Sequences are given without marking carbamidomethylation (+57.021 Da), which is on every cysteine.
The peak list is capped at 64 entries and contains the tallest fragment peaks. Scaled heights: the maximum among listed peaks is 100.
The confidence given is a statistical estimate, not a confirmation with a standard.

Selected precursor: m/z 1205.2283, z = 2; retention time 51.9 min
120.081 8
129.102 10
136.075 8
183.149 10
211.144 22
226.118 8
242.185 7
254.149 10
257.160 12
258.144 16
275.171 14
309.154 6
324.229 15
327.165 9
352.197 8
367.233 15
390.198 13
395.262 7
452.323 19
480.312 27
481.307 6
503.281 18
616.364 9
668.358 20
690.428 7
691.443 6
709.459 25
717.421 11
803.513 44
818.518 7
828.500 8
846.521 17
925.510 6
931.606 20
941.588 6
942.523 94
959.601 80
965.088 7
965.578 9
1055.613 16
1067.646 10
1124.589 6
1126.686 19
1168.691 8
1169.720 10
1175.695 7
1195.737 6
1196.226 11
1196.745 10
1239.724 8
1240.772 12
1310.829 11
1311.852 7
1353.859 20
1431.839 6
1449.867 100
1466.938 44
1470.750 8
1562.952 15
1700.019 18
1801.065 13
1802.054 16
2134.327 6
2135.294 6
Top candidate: PRLLKTHLPLALLPQTLLDQK as its M+1 isotope
Estimated confidence: 90%
Lower-ranked matches: nothing close
Monoisotopic mass: 2407.4679 Da
Bonds covered: 14 of 20
Stretches of unproven order: P1-L4, P9-L10, P14-Q15, Q20-K21
Ion assignments:
m/z 275.17: y2+
m/z 390.20: y3+
m/z 503.28: y4+
m/z 616.36: y5+
m/z 717.42: y6+
m/z 942.52: y8+
m/z 1055.61: y9+
m/z 1168.69: y10+
m/z 1239.72: y11+
m/z 1449.87: y13+
m/z 1562.95: y14+
m/z 1700.02: y15+
m/z 1801.07: y16+
m/z 965.09: y17++
m/z 709.46: b6+
m/z 846.52: b7+
m/z 959.60: b8+
m/z 1240.77: b11+
m/z 1353.86: b12+
m/z 1466.94: b13+
m/z 2134.33: b19+
m/z 1067.65: b19++
m/z 129.10: y1-H2O+
m/z 257.16: y2-H2O+
m/z 258.14: y2-NH3+
m/z 925.51: y8-NH3+
m/z 1431.84: y13-H2O+
m/z 941.59: b8-H2O+
m/z 1195.74: precursor-H2O++
m/z 1196.23: precursor-NH3++
m/z 183.15: internal-LP-CO
m/z 211.14: internal-LP
m/z 226.12: internal-PQ
m/z 242.19: internal-LK
m/z 309.15: internal-PQT-H2O
m/z 324.23: internal-LPL
m/z 327.17: internal-PQT
m/z 352.20: internal-THL
m/z 395.26: internal-LPLA
m/z 668.36: internal-PQTLLD
m/z 1802.05: y16+ 13C

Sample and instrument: The sample derives from Homo sapiens. Spectra were acquired by HCD fragmentation.